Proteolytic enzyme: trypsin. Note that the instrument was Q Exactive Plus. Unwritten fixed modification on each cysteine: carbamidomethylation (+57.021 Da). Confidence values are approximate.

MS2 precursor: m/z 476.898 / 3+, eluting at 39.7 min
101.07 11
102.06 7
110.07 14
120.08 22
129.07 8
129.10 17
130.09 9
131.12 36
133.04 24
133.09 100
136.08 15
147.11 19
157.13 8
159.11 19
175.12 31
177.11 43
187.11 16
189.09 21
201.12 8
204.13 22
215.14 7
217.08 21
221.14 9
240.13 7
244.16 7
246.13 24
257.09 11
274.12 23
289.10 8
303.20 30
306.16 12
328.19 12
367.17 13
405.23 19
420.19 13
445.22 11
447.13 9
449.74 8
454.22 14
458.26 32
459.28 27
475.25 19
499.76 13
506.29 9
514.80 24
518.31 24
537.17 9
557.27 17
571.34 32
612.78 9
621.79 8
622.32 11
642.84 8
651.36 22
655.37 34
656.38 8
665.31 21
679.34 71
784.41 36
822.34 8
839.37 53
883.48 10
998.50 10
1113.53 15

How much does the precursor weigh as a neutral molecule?
The m/z less the proton mass (1.00728), all multiplied by 3, is 1427.672 Da.

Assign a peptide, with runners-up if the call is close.
VSEDDVEHLVMR
Posterior probability: 99%
Could also be: none close

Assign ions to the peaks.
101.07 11 unknown
102.06 7 imm. E
110.07 14 imm. H
120.08 22 unknown
129.07 8 unknown
129.10 17 unknown
130.09 9 unknown
131.12 36 unknown
133.04 24 unknown
133.09 100 unknown
136.08 15 unknown
147.11 19 unknown
157.13 8 unknown
159.11 19 a2
175.12 31 y1
177.11 43 unknown
187.11 16 b2
189.09 21 unknown
201.12 8 unknown
204.13 22 unknown
215.14 7 unknown
217.08 21 unknown
221.14 9 unknown
240.13 7 unknown
244.16 7 unknown
246.13 24 unknown
257.09 11 unknown
274.12 23 unknown
289.10 8 unknown
303.20 30 unknown
306.16 12 y2
328.19 12 y5^2
367.17 13 unknown
405.23 19 y3
420.19 13 unknown
445.22 11 unknown
447.13 9 internal SEDD
449.74 8 unknown
454.22 14 unknown
458.26 32 unknown
459.28 27 unknown
475.25 19 unknown
499.76 13 y8^2
506.29 9 unknown
514.80 24 unknown
518.31 24 y4
537.17 9 unknown
557.27 17 y9^2
571.34 32 unknown
612.78 9 y10-H2O^2
621.79 8 y10^2
622.32 11 unknown
642.84 8 unknown
651.36 22 unknown
655.37 34 y5
656.38 8 unknown
665.31 21 y11^2
679.34 71 unknown
784.41 36 y6
822.34 8 unknown
839.37 53 unknown
883.48 10 y7
998.50 10 y8
1113.53 15 y9